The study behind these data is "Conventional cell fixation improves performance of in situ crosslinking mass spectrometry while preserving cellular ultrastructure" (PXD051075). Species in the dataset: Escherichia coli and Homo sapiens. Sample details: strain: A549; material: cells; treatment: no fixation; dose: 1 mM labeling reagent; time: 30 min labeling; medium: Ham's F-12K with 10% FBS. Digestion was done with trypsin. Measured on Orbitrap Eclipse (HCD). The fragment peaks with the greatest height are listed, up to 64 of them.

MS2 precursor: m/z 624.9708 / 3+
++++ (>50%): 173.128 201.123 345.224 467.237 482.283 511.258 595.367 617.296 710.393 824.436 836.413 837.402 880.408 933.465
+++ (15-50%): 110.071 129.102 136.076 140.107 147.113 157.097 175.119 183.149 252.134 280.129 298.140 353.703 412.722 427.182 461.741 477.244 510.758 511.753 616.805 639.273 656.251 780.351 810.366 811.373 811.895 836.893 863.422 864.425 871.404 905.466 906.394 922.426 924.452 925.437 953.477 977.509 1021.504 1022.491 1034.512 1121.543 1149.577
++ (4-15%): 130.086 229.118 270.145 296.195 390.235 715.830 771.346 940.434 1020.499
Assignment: LSLEGDHSTPPS[Formyl]AYGSVK
Confidence: moderate, 80%
Lower-ranked matches: something else - very weak, 20%
Observed mass: 1871.891 Da
Peak assignments: immonium H at 110.071, y1-H2O at 129.102, y1-NH3 at 130.086, immonium Y at 136.076, y1 at 147.113, a2 at 173.128, b2 at 201.123, b3-H2O at 296.195, y4 at 390.235, y9²⁺ at 467.237, y14²⁺ at 715.830, y15-H2O²⁺ at 771.346, y15²⁺ at 780.351, y8 at 836.413, y16²⁺ at 836.893, y16²⁺+i at 837.402, y17-H2O²⁺ at 871.404, y17²⁺ at 880.408, b9-H2O at 922.426, y9 at 933.465, b9 at 940.434, y10 at 1034.512, y11 at 1121.543